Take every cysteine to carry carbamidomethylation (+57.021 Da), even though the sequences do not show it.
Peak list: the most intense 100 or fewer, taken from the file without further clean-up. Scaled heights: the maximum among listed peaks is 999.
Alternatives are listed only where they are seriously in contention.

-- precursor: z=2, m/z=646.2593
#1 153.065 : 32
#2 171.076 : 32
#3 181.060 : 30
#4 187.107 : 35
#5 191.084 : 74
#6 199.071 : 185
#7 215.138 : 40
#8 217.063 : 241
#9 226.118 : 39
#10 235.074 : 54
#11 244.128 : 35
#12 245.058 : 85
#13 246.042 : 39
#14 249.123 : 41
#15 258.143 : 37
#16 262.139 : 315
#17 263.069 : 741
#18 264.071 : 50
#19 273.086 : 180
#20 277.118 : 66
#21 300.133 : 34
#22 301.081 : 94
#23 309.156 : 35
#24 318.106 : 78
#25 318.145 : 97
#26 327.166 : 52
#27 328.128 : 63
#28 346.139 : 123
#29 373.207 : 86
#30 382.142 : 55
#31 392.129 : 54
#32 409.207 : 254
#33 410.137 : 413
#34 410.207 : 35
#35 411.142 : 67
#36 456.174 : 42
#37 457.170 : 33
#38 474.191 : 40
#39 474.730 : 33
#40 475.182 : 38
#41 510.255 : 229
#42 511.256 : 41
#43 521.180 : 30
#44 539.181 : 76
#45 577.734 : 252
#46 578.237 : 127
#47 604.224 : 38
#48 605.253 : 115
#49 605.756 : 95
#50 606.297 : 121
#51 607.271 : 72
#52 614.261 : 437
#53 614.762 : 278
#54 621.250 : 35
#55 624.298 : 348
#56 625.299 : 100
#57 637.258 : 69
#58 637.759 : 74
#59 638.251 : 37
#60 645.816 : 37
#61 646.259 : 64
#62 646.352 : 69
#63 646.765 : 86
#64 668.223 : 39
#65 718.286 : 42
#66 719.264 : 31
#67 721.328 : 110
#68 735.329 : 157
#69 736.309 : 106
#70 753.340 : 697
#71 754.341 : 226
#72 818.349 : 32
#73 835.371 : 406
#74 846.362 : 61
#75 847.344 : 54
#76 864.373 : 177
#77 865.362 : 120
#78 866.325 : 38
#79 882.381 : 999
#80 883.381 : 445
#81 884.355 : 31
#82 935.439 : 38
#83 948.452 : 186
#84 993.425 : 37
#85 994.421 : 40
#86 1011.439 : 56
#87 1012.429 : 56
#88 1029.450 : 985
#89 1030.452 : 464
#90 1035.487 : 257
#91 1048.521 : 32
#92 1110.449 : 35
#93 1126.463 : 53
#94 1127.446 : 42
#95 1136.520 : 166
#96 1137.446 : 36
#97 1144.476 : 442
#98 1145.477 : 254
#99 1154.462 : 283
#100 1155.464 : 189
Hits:
* M(+15.99)DFEENTFDK - almost certain, 99%
Modified residues: oxidation on M1; Elemental formula: C55H78N12O22S; Calculated mass: 1290.5074 Da; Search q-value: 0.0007; Protein match: Sterol 24-C-methyltransferase ERG6 (ERG6, P25087); Position in protein: 181-190; Organism: Saccharomyces cerevisiae; Order not fixed by the main ion series: D9-K10
Annotation: y2 at 262.139; y3 at 409.207; y4 at 510.255; y5 at 624.298; y6 at 753.340; y7 at 882.381; y8 at 1029.450; y9 at 1144.476; b2 at 263.069; b3 at 410.137; b4 at 539.181; b5 at 668.223; y2-H2O at 244.128; y5-NH3 at 607.271; y6-H2O at 735.329; y6-NH3 at 736.309; y7-H2O at 864.373; y7-NH3 at 865.362; y8-H2O at 1011.439; y8-NH3 at 1012.429; y9-H2O at 1126.463; y9-NH3 at 1127.446; b2-CH4SO at 199.071; b2-H2O at 245.058; b3-CH4SO at 346.139; b3-H2O at 392.129; b4-CH4SO at 475.182; b5-CH4SO at 604.224; a2 at 235.074; a3 at 382.142; prec-CH4SO^2+ at 614.261; prec-H2O^2+ at 637.258; prec^2+ at 646.259; internal TF at 249.123; internal FE at 277.118; b2 iso1 at 264.071; y3 iso1 at 410.207; b3 iso1 at 411.142; y4 iso1 at 511.256; prec-CH4SO^2+ iso1 at 614.762; y5 iso1 at 625.299; prec-H2O^2+ iso1 at 637.759; prec^2+ iso1 at 646.765; y6 iso1 at 754.341; y7 iso1 at 883.381; y8 iso1 at 1030.452; y9 iso1 at 1145.477
Probable second peptide in the scan: GVTSLNDCGLTR, 2+, precursor 646.81. Ions: b3 at 258.143; y5 at 606.297; y6 at 721.328; y7 at 835.371; y8 at 948.452; y9 at 1035.487

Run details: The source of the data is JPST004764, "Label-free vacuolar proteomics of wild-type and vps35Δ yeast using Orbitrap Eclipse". Taxon: Saccharomyces cerevisiae. The sample: strain: BY4741; material: isolated vacuoles; genotype: vps35 deletion; time: stationary phase. The enzyme used for digestion was trypsin. Fragmentation: HCD; instrument: Orbitrap Eclipse.